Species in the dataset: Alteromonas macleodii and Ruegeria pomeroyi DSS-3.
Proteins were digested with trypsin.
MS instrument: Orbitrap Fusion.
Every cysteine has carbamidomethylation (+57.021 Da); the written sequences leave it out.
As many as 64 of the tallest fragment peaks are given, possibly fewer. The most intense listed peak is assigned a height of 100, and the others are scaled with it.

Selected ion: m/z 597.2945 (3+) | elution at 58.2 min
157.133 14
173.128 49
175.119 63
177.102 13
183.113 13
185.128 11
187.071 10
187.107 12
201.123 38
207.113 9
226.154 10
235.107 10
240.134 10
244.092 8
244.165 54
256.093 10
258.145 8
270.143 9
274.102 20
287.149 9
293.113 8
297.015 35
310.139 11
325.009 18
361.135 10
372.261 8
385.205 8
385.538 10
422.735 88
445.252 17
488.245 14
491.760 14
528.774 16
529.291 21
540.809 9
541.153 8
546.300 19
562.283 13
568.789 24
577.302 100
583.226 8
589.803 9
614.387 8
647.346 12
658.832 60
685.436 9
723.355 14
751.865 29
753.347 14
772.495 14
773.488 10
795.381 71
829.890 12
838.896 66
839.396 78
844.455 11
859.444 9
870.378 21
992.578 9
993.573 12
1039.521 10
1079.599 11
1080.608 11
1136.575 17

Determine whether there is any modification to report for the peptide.
No.

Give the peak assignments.
| m/z | ion |
|---|---|
| 577.302 | y10++ |
| 422.735 | y7++ |
| 839.396 | y15++ isotope |
| 795.381 | y14++ |
| 838.896 | y15++ |
| 175.119 | y1+ |
| 658.832 | y11++ |
| 173.128 | a2+ |
| 201.123 | b2+ |
| 751.865 | y13++ |
| 568.789 | y10-NH3++ |
| 274.102 | int SGE |
| 1136.575 | y10-NH3+ |
| 528.774 | y9++ |
| 723.355 | y12++ |
| 488.245 | y4+ |
| 183.113 | b2-H2O+ |
| 829.890 | y15-H2O++ |
| 310.139 | int PPD |
| 844.455 | y7+ |
| 1039.521 | y9-NH3+ |
| 187.071 | int GE |
| 256.093 | int SGE-H2O |
| 361.135 | int SSGE |
| 270.143 | b3-H2O+ |
| 293.113 | int EY |

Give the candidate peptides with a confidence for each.
ISSGEYPPDSRLPSER [almost certain]

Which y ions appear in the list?
y1, y4, y7, y9, y10, y11, y12, y13, y14 and y15.